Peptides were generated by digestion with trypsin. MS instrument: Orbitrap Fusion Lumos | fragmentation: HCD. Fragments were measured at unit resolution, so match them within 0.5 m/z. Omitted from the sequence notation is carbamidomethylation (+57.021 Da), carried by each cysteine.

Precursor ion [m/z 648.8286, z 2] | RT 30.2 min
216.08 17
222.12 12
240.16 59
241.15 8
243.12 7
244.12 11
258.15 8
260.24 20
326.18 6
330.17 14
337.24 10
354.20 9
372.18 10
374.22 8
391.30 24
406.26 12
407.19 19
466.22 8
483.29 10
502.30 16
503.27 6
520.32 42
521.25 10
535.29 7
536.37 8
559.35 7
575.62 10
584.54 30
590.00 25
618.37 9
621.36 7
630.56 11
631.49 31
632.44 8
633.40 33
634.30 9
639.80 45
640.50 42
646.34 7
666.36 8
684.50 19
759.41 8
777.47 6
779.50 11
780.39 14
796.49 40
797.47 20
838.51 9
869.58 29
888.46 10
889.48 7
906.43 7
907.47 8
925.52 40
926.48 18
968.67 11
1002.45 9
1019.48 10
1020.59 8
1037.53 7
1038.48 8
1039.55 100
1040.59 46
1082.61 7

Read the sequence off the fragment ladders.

The precursor's neutral mass is 1295.643 Da, given m/z 648.8286 and charge 2+.

y ions, from the C-terminus, starting at water plus a proton (19.018):
y2 260.24: +241.22 = maybe K/Q + L/I; order not shown
y3 391.30: +131.06 = M
y4 520.32: +129.02 = E
y5 633.40: +113.08 = L/I
y6 796.49: +163.09 = Y
y7 925.52: +129.03 = E
y8 1039.55: +114.03 = N
Whole peptide (MH+) minus the last y ion: 257.10 = maybe A + W, or C(+57.02) + P, or E + K/Q, or R + T; order not shown

b series, read from the N-terminus, starting from a proton (1.007):
b2 258.15: +257.14 = maybe A + W, or C(+57.02) + P, or E + K/Q, or R + T; order not shown
b3 372.18: +114.03 = N
b(n) 777.47: +405.29 = a gap, not read here
b(n) 906.43: +128.96 = E
b(n) 1037.53: +131.10 = M
The whole peptide (MH+ - H2O) lies 241.11 above the last b ion, matching maybe K/Q + L/I; order not shown

Combined: <257.14>NEYLEM<241.22>. These steps give only the mass of each gap. Leu and Ile weigh the same, so both are written L.

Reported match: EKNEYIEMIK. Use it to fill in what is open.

- EK: calculated 257.138, observed 257.14
- IK: calculated 241.179, observed 241.22
Peptide mass: 1295.643 Da (calculated).

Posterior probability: 99%
Ions assigned: {"240.16": "b2-H2O", "243.12": "y2-NH3", "258.15": "b2", "260.24": "y2", "354.20": "b3-H2O", "372.18": "b3", "374.22": "y3-NH3", "391.30": "y3", "483.29": "b4-H2O", "502.30": "y4-H2O", "520.32": "y4", "521.25": "y4+i", "584.54": "y9(2+)", "633.40": "y5", "634.30": "y5+i", "639.80": "precursor-H2O(2+)", "646.34": "b5-H2O", "759.41": "b6-H2O", "777.47": "b6", "796.49": "y6", "797.47": "y6+i", "888.46": "b7-H2O", "906.43": "b7", "907.47": "y7-H2O", "925.52": "y7", "926.48": "y7+i", "1019.48": "b8-H2O", "1037.53": "b8", "1039.55": "y8", "1040.59": "y8+i"}